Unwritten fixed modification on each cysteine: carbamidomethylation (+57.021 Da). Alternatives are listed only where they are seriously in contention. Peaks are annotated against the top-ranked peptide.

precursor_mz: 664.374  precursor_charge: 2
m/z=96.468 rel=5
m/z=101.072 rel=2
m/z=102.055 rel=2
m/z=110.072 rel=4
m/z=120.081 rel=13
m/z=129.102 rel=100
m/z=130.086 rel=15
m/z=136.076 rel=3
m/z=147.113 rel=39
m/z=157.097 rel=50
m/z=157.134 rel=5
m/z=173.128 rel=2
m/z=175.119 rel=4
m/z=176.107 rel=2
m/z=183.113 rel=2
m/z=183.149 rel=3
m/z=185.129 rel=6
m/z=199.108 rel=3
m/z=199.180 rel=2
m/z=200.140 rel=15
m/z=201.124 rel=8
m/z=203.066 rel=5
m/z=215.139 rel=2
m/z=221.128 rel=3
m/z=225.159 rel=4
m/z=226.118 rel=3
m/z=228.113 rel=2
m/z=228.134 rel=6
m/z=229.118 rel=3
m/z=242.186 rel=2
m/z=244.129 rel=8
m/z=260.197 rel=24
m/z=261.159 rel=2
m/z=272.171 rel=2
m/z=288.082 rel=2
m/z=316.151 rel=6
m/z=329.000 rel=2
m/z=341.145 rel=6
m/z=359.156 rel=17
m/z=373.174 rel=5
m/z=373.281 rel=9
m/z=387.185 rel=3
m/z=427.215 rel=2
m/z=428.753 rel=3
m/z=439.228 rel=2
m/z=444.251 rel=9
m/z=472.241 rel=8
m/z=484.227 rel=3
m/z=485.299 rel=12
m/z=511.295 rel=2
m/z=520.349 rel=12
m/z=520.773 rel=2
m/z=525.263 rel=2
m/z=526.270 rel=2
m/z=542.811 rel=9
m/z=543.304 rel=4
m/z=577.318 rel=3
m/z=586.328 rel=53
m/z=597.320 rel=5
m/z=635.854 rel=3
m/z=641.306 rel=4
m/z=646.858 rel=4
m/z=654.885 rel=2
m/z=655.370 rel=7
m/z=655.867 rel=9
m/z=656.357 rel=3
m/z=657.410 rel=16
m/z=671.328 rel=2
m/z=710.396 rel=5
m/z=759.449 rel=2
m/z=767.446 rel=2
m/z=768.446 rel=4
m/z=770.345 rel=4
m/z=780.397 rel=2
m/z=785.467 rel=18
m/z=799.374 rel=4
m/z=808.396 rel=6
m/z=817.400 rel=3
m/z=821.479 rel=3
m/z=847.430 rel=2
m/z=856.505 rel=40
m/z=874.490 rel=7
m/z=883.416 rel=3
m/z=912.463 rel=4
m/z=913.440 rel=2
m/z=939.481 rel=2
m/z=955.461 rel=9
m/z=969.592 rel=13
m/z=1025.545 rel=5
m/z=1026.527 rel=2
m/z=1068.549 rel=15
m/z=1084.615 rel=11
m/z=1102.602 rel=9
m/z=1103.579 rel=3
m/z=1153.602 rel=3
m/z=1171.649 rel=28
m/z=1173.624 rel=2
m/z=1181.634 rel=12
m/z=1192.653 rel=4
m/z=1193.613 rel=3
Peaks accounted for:
129.102: a_2
586.328: y_10++
157.097: b_2
856.505: y_7
147.113: y_1
1171.649: y_10
260.197: y_2
785.467: y_6
359.156: b_4
657.410: y_5
130.086: y_1-NH3
1068.549: b_10
120.081: imm F
969.592: y_8
520.349: y_4
1181.634: b_11
485.299: y_8++
1084.615: y_9
542.811: y_9++
373.281: y_3
955.461: b_9
655.867: prec-H2O++ isotope
244.129: b_3
472.241: b_5
201.124: int. DL-CO
655.370: prec-H2O++
341.145: b_4-H2O
185.129: int. LA
316.151: int. SDL
808.396: b_8
203.066: int. SD
157.134: int. LA-CO
110.072: imm H
768.446: y_6-NH3
226.118: b_3-H2O
229.118: int. DL
428.753: y_7++
577.318: y_10-H2O++
484.227: int. AQHF
387.185: int. SDLA
242.186: y_2-H2O
526.270: b_10-NH3++
261.159: int. FL
101.072: imm Q
525.263: b_6-H2O
780.397: a_8
Top hit: GVSDLAQHFLLK
Assignment confidence: 99%
PTMs: none; Formula: C61H98N16O17; Theoretical neutral mass: 1326.7296 Da; Intensity explained: 77%; Bonds covered: 10 of 11; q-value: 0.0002; Species: Pristionchus pacificus; Measured neutral mass: 1326.733 Da; Order taken from the database: G1-V2

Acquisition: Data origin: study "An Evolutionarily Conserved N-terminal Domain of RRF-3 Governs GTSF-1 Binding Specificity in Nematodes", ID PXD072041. The study's record names Caenorhabditis briggsae and Pristionchus pacificus. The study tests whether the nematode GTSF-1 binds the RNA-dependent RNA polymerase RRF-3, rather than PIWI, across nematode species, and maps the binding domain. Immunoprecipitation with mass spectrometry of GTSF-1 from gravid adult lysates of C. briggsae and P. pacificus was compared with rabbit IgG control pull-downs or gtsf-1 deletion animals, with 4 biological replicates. Conditions of this sample: material: whole animals (gravid adults); genotype: wild type; treatment: IgG control (rabbit IgG); time: adult; extract: immunoprecipitation. Cleaved with trypsin. Data were collected with HCD fragmentation on Q Exactive Plus.